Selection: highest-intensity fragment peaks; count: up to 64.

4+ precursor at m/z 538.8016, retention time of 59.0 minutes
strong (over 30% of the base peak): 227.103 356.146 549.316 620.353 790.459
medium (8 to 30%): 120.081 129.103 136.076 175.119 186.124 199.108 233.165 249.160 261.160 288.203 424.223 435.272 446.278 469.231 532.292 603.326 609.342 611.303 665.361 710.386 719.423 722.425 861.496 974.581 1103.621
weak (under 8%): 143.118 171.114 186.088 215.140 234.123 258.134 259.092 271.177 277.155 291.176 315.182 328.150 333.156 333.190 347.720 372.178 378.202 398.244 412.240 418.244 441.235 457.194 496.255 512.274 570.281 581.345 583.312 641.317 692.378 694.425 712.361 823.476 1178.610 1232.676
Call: GKFIYITPEELAAVANFIR
Estimated confidence: near certain
PTMs: none
Explained intensity: 90%
Bonds covered: 17 of 18
Neutral mass: 2151.177 Da
Peak identities: 120.081 imm F, 136.076 imm Y, 143.118 internal-AV-CO, 171.114 internal-AV, 175.119 y1, 186.088 internal-AN, 186.124 b2, 199.108 internal-TP, 215.140 internal-IT, 227.103 internal-PE, 233.165 internal-FI-CO, 249.160 internal-IY-CO, 259.092 internal-EE, 261.160 internal-FI, 271.177 y2-NH3, 277.155 internal-IY, 288.203 y2, 315.182 b3-H2O, 328.150 internal-TPE, 333.156 internal-ANF, 333.190 b3, 356.146 internal-PEE, 372.178 internal-EEL, 378.202 internal-YIT, 412.240 b7 2+, 418.244 y3-NH3, 424.223 internal-FIY, 435.272 y3, 441.235 internal-ITPE, 446.278 b4, 457.194 internal-TPEE, 469.231 internal-PEEL, 532.292 y4-NH3, 549.316 y4, 581.345 a5, 603.326 y5-NH3, 609.342 b5, 611.303 internal-PEELAA, 620.353 y5, 665.361 y12 2+, 694.425 a6, 719.423 y6, 722.425 b6, 790.459 y7, 823.476 b7, 861.496 y8, 974.581 y9, 1103.621 y10, 1178.610 b10, 1232.676 y11

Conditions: The sample comes from Homo sapiens. Peptides were generated by digestion with trypsin. Peptides were fragmented with HCD.